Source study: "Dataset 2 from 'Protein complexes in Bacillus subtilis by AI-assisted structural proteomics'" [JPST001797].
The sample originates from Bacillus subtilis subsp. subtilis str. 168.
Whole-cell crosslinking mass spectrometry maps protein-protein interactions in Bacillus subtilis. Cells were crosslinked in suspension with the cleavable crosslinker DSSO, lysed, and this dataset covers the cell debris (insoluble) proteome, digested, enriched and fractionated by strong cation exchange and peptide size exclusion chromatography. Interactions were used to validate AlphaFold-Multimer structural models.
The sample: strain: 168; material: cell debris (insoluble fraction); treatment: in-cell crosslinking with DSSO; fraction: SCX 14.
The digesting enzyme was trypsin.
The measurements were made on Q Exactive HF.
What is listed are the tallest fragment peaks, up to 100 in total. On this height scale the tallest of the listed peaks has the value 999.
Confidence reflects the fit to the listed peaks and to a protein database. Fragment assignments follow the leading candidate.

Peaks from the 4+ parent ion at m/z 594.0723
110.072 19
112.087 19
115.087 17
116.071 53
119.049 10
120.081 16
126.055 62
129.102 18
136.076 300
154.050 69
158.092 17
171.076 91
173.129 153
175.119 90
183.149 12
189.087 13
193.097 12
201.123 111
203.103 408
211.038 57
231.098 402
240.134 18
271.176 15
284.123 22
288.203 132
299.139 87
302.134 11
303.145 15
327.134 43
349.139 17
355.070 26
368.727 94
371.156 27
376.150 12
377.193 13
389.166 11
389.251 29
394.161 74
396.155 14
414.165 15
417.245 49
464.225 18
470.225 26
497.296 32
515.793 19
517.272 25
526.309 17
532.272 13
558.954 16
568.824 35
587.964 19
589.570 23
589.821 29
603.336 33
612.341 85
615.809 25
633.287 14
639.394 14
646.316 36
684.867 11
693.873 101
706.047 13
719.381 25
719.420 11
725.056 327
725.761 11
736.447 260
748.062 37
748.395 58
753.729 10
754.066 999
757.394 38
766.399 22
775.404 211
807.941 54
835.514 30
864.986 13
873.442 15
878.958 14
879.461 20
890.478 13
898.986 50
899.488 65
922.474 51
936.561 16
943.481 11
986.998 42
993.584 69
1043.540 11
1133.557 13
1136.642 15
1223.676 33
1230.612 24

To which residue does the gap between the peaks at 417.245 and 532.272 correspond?
The observed gap, 115.027, agrees with the residue mass of aspartate (D), 115.027.

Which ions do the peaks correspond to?
112.087 R-NH3 immonium, 136.076 Y immonium, 158.092 y1-NH3, 173.129 a2, 175.119 y1, 201.123 b2, 240.134 b3-H2O, 271.176 y2-NH3, 288.203 y2, 377.193 int(GYR), 417.245 y3, 464.225 int(SGYR), 532.272 y4, 589.570 prec-H2O++++, 589.821 prec-NH3++++, 615.809 y11++, 646.316 y5, 706.047 y18+++, 725.056 y19+++, 754.066 y20+++, 757.394 b7-H2O, 775.404 b7, 807.941 b15++, 873.442 y8, 890.478 y16-NH3++, 898.986 y16++, 899.488 y16++ M+1, 1043.540 b19++, 1133.557 y10, 1230.612 y11

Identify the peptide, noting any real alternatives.
ISGYRPTLVRPPYGGINDELR (secure, 99%)

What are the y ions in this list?
y1, y2, y3, y4, y5, y8, y10, y11, y16, y18, y19 and y20.

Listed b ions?
b2, b7, b15 and b19.